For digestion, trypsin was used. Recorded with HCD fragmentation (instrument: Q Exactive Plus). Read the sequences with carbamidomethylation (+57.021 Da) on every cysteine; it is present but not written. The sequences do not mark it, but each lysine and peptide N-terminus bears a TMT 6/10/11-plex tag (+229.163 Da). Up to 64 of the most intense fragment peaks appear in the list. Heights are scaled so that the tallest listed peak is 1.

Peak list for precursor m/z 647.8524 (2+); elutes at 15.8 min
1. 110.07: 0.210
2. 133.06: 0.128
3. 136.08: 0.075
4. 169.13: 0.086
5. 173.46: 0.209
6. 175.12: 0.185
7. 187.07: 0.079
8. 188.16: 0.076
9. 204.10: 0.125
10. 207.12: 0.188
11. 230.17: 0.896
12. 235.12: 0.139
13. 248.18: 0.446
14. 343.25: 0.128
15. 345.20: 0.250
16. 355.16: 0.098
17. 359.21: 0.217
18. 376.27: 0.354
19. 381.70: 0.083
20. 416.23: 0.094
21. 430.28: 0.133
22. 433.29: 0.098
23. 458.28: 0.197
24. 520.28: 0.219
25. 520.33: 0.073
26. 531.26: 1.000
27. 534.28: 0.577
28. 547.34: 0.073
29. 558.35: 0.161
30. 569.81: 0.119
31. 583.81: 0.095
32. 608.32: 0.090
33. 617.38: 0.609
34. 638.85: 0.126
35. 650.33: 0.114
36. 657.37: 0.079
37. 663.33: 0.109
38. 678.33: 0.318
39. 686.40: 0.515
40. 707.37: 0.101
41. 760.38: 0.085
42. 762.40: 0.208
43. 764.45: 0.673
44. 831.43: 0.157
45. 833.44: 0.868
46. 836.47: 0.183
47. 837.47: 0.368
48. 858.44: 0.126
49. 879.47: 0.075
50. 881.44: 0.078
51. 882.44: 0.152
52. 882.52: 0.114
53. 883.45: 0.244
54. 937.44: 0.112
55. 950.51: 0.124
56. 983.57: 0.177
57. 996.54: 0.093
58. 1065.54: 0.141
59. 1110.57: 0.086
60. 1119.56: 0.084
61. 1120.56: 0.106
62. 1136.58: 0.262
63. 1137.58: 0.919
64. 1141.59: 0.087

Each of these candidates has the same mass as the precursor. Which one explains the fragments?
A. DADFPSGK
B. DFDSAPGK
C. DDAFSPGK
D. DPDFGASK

Option: A; peptide: DADFPSGK.

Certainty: secure
Explained peaks:
m/z 531.26: b(3)
m/z 230.17: whole tag
m/z 764.45: y(5)
m/z 617.38: y(4)
m/z 376.27: y(1)
m/z 678.33: b(4)
m/z 345.20: b(1)
m/z 638.85: parent-H2O 2+
m/z 950.51: y(7)
m/z 650.33: a(4)
m/z 433.29: y(2)
m/z 416.23: b(2)
m/z 879.47: y(6)
m/z 520.33: y(3)